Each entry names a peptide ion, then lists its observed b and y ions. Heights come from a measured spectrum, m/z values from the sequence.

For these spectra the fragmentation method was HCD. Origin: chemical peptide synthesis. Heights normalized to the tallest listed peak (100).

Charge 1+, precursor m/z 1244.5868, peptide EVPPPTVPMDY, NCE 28
```text
peak 525.201 10.0 <y(4)>
peak 621.324 4.0 <b(6)>
peak 624.270 2.0 <y(5)>
peak 720.393 21.0 <b(7)>
peak 822.370 4.0 <y(7)>
peak 919.423 15.0 <y(8)>
peak 1016.476 100.0 <y(9)>
```

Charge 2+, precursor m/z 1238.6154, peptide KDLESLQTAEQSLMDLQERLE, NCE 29
```text
peak 244.129 25.0 <b(2)>
peak 357.213 25.0 <b(3)>
peak 417.246 37.5 <y(3)>
peak 486.256 50.0 <b(4)>
peak 546.288 37.5 <y(4)>
peak 573.288 25.0 <b(5)>
peak 674.347 50.0 <y(5)>
peak 686.372 62.5 <b(6)>
peak 787.431 100.0 <y(6)>
peak 814.430 62.5 <b(7)>
peak 902.458 50.0 <y(7)>
peak 915.478 37.5 <b(8)>
peak 986.515 25.0 <b(9)>
peak 1033.498 50.0 <y(8)>
peak 1108.547 25.0 <b(19)++>
peak 1115.558 37.5 <b(10)>
peak 1146.582 25.0 <y(9)>
peak 1165.089 50.0 <b(20)++>
peak 1233.614 37.5 <y(10)>
peak 1243.616 25.0 <b(11)>
peak 1361.673 25.0 <y(11)>
```

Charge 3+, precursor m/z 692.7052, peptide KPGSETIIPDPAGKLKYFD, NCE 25
```text
peak 134.045 2.0 <y(1)>
peak 226.155 2.0 <b(2)>
peak 281.113 5.1 <y(2)>
peak 357.195 1.0 <b(7)++>
peak 413.737 1.0 <b(8)++>
peak 435.740 2.0 <y(7)++>
peak 444.177 2.0 <y(3)>
peak 462.263 1.0 <b(9)++>
peak 519.785 100.0 <y(9)++>
peak 568.303 3.0 <b(11)++>
peak 572.271 2.0 <y(4)>
peak 577.298 2.0 <y(10)++>
peak 600.299 4.0 <b(6)>
peak 625.824 43.4 <y(11)++>
peak 682.366 4.0 <y(12)++>
peak 685.356 4.0 <y(5)>
peak 696.380 1.0 <b(14)++>
peak 713.383 28.3 <b(7)>
peak 752.922 2.0 <b(15)++>
peak 789.432 1.0 <y(14)++>
peak 813.451 1.0 <y(6)>
peak 816.970 4.0 <b(16)++>
peak 826.467 42.4 <b(8)>
peak 870.472 7.1 <y(7)>
peak 898.501 4.0 <b(17)++>
peak 923.520 1.0 <b(9)>
peak 925.980 1.0 <y(17)++>
peak 941.509 4.0 <y(8)>
peak 974.507 4.0 <y(18)++>
peak 1038.562 45.5 <y(9)>
peak 1153.589 3.0 <y(10)>
peak 1250.642 10.1 <y(11)>
```

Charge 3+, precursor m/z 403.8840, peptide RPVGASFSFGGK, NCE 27
```text
peak 147.113 25.0 <y(1)>
peak 204.134 21.0 <y(2)>
peak 204.616 4.0 <y(4)++>
peak 241.148 2.0 <b(5)++>
peak 248.132 2.0 <y(5)++>
peak 254.161 10.0 <b(2)>
peak 261.156 48.0 <y(3)>
peak 284.664 6.0 <b(6)++>
peak 321.666 4.0 <y(6)++>
peak 353.230 7.0 <b(3)>
peak 358.198 2.0 <b(7)++>
peak 408.224 45.0 <y(4)>
peak 410.251 47.0 <b(4)>
peak 481.288 55.0 <b(5)>
peak 495.256 100.0 <y(5)>
peak 568.320 54.0 <b(6)>
peak 642.325 31.0 <y(6)>
peak 715.389 15.0 <b(7)>
peak 729.357 22.0 <y(7)>
peak 800.394 2.0 <y(8)>
peak 802.421 2.0 <b(8)>
peak 857.415 3.0 <y(9)>
```